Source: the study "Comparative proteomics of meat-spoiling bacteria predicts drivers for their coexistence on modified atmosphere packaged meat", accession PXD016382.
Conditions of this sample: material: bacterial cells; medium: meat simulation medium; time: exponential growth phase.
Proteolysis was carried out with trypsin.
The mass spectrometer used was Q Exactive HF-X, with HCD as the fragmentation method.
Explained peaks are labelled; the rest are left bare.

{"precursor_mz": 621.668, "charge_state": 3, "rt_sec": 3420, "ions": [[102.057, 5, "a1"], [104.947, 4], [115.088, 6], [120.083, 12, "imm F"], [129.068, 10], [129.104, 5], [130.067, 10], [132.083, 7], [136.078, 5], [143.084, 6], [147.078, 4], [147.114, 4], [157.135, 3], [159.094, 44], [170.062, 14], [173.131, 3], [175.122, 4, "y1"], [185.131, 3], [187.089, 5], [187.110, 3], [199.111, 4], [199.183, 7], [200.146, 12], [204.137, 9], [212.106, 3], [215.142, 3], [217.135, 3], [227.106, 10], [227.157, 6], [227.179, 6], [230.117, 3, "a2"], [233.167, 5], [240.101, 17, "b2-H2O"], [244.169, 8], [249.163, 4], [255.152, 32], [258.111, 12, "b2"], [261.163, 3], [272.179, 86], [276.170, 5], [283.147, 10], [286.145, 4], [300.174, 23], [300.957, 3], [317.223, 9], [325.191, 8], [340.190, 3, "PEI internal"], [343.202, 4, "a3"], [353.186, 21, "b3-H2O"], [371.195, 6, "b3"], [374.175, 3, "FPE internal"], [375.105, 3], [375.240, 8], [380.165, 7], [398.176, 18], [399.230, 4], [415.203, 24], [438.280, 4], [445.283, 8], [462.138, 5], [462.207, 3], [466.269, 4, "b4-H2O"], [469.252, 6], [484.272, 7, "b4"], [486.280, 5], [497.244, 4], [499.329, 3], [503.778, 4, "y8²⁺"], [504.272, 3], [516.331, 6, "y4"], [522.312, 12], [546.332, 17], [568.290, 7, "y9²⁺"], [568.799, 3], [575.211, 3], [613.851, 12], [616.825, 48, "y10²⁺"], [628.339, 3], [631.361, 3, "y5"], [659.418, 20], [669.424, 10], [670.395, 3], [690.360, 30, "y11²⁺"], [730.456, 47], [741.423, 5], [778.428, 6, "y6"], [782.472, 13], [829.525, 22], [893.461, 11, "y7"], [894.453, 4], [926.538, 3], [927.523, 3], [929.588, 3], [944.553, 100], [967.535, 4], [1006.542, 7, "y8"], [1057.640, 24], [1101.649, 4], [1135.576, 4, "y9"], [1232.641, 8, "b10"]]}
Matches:
1. EQLIFPEIDFDKVNR: 99%
PTMs: none; Formula: C85H131N21O26; Share of listed intensity explained: 23%; Bond coverage: 11 of 14; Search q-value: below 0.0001; Organism: Leuconostoc gelidum; Measured neutral mass: 1861.982 Da; Order not fixed by the main ion series: E1-Q2, K12-N14
Looks chimeric with: AAGDFIGLAALPK, charge 2, m/z 622.36; its peaks: b2 143.084, y1 147.114, y2 244.169, b5 462.207, y5 499.329, y9 929.588, y11 1101.649